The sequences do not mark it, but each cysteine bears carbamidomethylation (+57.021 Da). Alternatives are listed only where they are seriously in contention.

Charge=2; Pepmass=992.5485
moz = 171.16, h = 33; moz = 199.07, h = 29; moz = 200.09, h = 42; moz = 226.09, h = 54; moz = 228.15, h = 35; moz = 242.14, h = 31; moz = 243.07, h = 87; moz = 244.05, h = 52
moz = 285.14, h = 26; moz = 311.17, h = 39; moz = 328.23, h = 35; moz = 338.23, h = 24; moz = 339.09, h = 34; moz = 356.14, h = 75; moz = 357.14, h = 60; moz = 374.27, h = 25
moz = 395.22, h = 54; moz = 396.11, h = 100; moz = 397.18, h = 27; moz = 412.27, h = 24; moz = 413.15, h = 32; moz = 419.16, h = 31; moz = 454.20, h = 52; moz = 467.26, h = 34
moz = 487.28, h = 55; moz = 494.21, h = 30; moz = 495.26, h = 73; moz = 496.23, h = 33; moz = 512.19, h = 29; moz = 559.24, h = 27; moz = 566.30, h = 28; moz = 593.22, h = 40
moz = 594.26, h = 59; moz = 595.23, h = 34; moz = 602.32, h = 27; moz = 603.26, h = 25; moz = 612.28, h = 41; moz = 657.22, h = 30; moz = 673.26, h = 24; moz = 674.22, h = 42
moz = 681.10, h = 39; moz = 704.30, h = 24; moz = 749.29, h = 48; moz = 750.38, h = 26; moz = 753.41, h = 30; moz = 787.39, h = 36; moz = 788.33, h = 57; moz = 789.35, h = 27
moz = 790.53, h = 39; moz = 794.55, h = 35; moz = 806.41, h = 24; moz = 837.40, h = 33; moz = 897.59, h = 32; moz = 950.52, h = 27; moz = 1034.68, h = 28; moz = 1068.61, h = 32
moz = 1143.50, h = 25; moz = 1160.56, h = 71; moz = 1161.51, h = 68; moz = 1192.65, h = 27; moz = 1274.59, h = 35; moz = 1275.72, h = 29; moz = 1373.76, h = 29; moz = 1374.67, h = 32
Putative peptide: QNIGVVVNPNSLFDIQVK - 0.99
Theoretical neutral mass: 1983.0789 Da; Error: +1.8 ppm; Intensity explained: 44%; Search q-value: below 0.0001; Protein match: Alpha-1,4 glucan phosphorylase (Tery_0218, Q119W7); Location: 551-568; Precursor neutral mass: 1983.082 Da; Stretches of unproven order: Q1-N2, P9-L12, Q16-K18
Peak labels: 228.15 y2-H2O | 243.07 b2 | 328.23 a3 | 338.23 b3-H2O | 339.09 b3-NH3 | 356.14 b3 | 374.27 y3 | 395.22 b4-H2O | 396.11 b4-NH3 | 397.18 b4-NH3 13C | 413.15 b4 | 487.28 y4 | 494.21 b5-H2O | 512.19 b5 | 593.22 b6-H2O | 594.26 b6-NH3 | 602.32 y5 | 749.29 y6 | 750.38 y6 13C | 806.41 b8-H2O | 1143.50 y10-NH3 | 1160.56 y10 | 1274.59 y11 | 1275.72 y11 13C | 1373.76 y12 | 1374.67 y12 13C

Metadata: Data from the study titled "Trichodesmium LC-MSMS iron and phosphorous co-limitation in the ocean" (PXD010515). The sample was obtained from Trichodesmium erythraeum IMS101. Experimental condition: strain: IMS101. The proteins underwent trypsin digestion. These spectra were measured on Orbitrap Fusion. Fragment masses are of low resolution, good to about 0.5 m/z.